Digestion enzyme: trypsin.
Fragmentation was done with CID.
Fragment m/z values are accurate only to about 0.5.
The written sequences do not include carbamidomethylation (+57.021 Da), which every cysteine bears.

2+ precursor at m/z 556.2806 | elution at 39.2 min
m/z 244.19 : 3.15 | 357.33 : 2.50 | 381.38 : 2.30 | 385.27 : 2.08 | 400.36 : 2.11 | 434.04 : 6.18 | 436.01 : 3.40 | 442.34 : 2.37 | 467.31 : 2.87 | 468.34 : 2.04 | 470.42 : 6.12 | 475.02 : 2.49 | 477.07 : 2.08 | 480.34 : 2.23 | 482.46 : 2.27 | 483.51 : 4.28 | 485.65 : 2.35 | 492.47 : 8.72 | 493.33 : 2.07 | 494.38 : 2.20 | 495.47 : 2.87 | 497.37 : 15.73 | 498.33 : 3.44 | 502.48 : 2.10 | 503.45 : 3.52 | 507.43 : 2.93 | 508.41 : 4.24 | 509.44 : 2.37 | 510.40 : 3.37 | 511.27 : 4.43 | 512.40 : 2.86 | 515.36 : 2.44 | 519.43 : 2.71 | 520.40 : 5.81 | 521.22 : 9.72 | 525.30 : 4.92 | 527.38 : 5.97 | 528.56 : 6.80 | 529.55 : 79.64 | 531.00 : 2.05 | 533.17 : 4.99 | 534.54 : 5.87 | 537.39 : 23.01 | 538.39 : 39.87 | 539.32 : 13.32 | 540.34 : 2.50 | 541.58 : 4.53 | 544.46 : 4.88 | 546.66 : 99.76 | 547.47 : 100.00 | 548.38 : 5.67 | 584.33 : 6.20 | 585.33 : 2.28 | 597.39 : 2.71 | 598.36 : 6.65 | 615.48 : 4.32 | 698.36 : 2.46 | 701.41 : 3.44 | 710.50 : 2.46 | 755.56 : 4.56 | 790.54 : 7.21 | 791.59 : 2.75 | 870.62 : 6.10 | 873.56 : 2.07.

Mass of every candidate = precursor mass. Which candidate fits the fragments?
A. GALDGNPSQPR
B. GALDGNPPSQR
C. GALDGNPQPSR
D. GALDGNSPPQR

GALDGNSPPQR, option D.

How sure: confident, 99%
Fragment ions:
357.33,b4
400.36,y3
492.47,y9 2+
497.37,y4
498.33,y4 isotope
510.40,b6-H2O
547.47,parent-H2O 2+
597.39,b7-H2O
598.36,b7-NH3
615.48,b7
755.56,y7
870.62,y8